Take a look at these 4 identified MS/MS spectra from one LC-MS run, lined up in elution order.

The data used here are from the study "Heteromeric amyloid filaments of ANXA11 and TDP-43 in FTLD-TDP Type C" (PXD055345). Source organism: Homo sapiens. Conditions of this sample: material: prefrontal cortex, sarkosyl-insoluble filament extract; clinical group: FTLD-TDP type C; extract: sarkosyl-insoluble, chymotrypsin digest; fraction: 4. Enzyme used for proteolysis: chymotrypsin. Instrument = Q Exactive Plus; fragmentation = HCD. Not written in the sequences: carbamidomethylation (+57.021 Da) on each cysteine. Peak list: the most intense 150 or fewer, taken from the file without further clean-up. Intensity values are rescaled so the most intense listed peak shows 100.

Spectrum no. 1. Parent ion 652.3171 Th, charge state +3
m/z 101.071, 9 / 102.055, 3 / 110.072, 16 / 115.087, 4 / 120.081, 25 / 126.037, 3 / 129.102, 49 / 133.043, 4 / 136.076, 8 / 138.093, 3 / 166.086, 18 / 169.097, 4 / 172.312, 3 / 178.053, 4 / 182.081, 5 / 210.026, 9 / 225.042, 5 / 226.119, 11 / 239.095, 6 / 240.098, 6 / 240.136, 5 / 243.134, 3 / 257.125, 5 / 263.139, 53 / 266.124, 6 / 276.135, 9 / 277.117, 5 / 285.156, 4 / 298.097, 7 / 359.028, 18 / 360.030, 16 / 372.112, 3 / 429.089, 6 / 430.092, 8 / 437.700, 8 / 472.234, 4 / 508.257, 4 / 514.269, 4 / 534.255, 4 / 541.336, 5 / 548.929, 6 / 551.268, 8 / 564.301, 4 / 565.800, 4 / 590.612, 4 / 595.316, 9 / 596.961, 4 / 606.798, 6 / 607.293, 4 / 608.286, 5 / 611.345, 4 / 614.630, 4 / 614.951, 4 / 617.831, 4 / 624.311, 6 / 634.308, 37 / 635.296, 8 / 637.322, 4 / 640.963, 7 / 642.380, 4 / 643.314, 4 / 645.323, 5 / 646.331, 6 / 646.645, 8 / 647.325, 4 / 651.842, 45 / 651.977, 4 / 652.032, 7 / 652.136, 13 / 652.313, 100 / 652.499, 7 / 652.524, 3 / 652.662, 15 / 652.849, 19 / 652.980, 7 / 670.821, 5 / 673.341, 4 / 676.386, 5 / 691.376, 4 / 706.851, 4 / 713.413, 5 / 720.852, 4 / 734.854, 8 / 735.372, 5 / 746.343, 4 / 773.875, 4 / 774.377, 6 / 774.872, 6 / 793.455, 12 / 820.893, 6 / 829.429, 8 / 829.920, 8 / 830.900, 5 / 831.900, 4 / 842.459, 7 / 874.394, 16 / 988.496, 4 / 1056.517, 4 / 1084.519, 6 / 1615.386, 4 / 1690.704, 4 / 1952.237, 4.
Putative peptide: KVALETAEKCSQSNNQF at M+1 (confidence 90%)
Calculated mass: 1952.9262 Da; Intensity explained: 25%; Taxon: Homo sapiens
Fragment ions:
166.086  y1
541.336  b5
642.380  b6
713.413  b7
842.459  b8
565.800  b10^2
673.341  b12^2
773.875  b14^2
830.900  b15^2
276.135  y2-H2O
277.117  y2-NH3
651.977  prec^3
101.071  imm(Q)
102.055  imm(E)
120.081  imm(F)
133.043  imm(C(cam))
652.313  prec^3 iso1
774.377  b14^2 iso1
774.872  b14^2 iso2

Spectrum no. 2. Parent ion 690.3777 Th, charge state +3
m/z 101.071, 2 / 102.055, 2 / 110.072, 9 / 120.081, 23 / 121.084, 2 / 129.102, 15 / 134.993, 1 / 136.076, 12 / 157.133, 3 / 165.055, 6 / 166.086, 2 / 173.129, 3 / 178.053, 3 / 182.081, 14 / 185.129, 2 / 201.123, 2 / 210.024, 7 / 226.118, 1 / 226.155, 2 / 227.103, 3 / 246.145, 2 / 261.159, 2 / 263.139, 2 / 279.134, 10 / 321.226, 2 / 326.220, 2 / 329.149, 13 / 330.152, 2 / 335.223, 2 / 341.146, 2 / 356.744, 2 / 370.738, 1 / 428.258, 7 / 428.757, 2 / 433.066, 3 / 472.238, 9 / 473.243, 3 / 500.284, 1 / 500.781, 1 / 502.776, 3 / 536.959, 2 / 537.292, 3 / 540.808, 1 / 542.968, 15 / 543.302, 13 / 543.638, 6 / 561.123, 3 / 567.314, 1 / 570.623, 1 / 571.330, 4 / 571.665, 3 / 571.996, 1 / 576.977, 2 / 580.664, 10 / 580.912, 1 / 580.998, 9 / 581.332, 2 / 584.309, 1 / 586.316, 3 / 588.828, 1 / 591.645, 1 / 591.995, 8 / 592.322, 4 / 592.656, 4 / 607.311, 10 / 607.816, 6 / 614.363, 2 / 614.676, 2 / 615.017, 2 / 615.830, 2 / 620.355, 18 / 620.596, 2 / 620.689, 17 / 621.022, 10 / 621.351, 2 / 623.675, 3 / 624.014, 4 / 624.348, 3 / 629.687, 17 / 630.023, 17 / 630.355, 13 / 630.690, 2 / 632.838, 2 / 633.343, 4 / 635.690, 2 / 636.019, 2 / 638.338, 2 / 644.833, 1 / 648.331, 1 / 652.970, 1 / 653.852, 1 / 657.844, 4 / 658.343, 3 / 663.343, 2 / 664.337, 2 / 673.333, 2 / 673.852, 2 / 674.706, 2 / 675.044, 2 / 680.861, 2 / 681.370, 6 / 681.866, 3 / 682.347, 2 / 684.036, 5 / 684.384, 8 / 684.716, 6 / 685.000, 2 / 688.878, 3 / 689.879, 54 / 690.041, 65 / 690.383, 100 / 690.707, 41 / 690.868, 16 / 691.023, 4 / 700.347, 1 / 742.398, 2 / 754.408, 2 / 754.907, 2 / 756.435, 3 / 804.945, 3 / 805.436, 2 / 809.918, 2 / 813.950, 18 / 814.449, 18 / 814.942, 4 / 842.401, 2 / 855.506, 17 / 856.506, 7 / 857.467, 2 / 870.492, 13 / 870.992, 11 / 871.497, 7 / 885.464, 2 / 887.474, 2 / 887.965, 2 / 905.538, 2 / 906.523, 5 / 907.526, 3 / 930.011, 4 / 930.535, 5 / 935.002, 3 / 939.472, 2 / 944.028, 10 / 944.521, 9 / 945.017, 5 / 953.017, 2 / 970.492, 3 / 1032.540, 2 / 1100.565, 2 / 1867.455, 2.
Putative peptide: AIRSKIADGSVKREDIFY at M+1 (confidence 99%)
Calculated mass: 2067.1113 Da; Intensity explained: 32%
Fragment ions:
182.081  y1
329.149  y2
842.401  y6
970.492  y7
607.311  y10^2
700.347  y12^2
185.129  b2
428.258  b4
335.223  b6^2
370.738  b7^2
855.506  b8
500.284  b10^2
756.435  b14^2
813.950  b15^2
870.492  b16^2
944.028  b17^2
326.220  b6-H2O^2
540.808  b11-H2O^2
804.945  b15-H2O^2
805.436  b15-NH3^2
157.133  a2
684.036  prec-H2O^3
690.041  prec^3
102.055  imm(E)
120.081  imm(F)
136.076  imm(Y)
121.084  imm(F) iso1
330.152  y2 iso1
500.781  b10^2 iso1
607.816  y10^2 iso1
814.449  b15^2 iso1
856.506  b8 iso1
870.992  b16^2 iso1
871.497  b16^2 iso2
944.521  b17^2 iso1
945.017  b17^2 iso2

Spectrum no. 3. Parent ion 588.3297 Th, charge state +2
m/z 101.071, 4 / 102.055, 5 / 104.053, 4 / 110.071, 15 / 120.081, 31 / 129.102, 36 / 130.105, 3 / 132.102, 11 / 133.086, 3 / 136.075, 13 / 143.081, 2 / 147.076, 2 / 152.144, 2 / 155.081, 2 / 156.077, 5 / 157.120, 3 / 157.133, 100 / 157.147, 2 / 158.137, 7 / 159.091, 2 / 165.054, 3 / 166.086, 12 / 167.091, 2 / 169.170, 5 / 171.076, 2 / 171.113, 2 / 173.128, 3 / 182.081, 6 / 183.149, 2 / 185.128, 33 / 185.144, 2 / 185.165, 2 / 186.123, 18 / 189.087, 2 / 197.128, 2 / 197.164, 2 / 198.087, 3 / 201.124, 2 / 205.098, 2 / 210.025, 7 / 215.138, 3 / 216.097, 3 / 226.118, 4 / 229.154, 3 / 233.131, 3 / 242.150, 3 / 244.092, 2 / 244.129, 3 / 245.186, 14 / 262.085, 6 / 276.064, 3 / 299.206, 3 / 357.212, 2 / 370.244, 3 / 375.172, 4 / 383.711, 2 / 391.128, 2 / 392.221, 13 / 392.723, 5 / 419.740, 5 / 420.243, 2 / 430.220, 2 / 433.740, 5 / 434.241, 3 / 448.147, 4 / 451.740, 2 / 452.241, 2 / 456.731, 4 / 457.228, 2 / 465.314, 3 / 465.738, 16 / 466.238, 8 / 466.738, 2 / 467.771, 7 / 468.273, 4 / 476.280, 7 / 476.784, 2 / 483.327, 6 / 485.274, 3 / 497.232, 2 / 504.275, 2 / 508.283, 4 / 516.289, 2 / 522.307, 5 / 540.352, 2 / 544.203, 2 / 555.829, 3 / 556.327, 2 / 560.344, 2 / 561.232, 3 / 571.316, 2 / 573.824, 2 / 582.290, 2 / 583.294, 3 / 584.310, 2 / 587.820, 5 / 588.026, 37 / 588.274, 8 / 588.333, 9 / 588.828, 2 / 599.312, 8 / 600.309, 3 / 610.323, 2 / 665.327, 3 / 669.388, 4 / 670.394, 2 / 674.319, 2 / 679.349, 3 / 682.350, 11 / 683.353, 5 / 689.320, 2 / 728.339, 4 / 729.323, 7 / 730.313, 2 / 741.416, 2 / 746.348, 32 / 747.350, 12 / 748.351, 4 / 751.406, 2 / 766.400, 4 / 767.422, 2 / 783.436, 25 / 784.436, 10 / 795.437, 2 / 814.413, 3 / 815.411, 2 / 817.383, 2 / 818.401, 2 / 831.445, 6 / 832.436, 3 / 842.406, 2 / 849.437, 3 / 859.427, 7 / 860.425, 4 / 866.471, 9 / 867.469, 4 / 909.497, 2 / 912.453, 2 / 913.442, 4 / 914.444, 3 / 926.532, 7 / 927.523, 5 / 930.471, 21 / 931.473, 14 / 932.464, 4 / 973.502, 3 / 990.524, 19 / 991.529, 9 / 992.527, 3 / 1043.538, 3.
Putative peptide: AIGKLGENM(+15.99)IL at M+1 (confidence 99%)
Calculated mass: 1173.6427 Da; Intensity explained: 46%; Taxon: Homo sapiens
Fragment ions:
132.102  y1
245.186  y2
392.221  y3
990.524  y9
185.128  b2
242.150  b3
370.244  b4
483.327  b5
540.352  b6
669.388  b7
783.436  b8
930.471  b9
465.738  b9^2
674.319  y6-H2O
741.416  y7-CH4SO
926.532  y9-CH4SO
973.502  y9-NH3
465.314  b5-H2O
383.711  b8-NH3^2
866.471  b9-CH4SO
912.453  b9-H2O
913.442  b9-NH3
456.731  b9-H2O^2
157.133  a2
555.829  prec-CH4SO^2
171.113  internal IG
186.123  internal GK
216.097  internal EN-CO
244.092  internal EN
262.085  internal NM(+15.99)
299.206  internal IGK
375.172  internal NM(+15.99)I
391.128  internal ENM(+15.99)
448.147  internal GENM(+15.99)
102.055  imm(E)
104.053  imm(M)
158.137  a2 iso1
466.238  b9^2 iso1
466.738  b9^2 iso2
556.327  prec-CH4SO^2 iso1
670.394  b7 iso1
784.436  b8 iso1
867.469  b9-CH4SO iso1
914.444  b9-NH3 iso1
931.473  b9 iso1
991.529  y9 iso1
992.527  y9 iso2

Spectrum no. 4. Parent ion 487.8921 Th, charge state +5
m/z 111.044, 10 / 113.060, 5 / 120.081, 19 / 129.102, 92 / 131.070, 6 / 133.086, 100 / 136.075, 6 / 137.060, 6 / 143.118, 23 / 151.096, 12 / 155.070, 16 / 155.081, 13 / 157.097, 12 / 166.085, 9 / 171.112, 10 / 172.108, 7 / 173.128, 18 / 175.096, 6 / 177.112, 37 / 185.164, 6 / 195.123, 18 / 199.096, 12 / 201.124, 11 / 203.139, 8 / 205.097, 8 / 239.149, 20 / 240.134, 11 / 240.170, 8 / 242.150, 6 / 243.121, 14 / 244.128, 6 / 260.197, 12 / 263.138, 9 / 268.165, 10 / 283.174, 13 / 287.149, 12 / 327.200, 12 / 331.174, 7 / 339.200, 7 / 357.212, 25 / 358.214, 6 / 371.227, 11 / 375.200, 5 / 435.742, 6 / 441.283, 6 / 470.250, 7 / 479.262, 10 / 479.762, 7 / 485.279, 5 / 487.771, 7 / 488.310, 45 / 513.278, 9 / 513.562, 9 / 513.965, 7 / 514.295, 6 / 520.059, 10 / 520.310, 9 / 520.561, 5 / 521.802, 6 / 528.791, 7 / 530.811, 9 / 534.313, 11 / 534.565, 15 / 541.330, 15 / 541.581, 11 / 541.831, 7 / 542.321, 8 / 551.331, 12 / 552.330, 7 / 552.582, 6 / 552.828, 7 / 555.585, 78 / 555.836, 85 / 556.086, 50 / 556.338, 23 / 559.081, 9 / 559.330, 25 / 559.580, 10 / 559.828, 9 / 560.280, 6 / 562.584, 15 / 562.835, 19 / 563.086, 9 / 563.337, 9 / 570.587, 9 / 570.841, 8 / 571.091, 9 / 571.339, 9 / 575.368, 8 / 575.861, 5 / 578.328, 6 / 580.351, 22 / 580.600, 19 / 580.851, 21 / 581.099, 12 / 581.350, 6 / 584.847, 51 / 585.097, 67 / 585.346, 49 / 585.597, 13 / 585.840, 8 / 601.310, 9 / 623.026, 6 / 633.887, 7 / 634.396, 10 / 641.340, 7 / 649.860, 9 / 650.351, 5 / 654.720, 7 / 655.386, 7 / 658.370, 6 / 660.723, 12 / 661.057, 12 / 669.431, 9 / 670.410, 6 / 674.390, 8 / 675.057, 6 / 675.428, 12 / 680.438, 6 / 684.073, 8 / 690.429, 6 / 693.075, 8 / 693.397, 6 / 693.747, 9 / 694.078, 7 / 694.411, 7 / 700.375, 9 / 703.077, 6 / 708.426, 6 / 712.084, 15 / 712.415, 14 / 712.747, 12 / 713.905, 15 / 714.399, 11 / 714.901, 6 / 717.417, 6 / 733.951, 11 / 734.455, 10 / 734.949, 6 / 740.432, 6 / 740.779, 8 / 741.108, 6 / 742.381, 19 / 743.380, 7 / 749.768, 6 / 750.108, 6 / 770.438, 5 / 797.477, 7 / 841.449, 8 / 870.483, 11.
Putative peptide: VGIARDQTKSIVEKIQAKLPGIA (confidence 90%)
Calculated mass: 2434.4271 Da; Intensity explained: 12%; Taxon: Homo sapiens
Fragment ions:
203.139  y2
357.212  y4
669.431  y7
797.477  y8
633.887  y12^2
690.429  y13^2
733.951  y14^2
157.097  b2
841.449  b8
485.279  b9^2
528.791  b10^2
693.747  b19^3
242.150  y3-H2O
339.200  y4-H2O
129.102  a2
358.214  y4 iso1
694.078  b19^3 iso1
694.411  b19^3 iso2
734.455  y14^2 iso1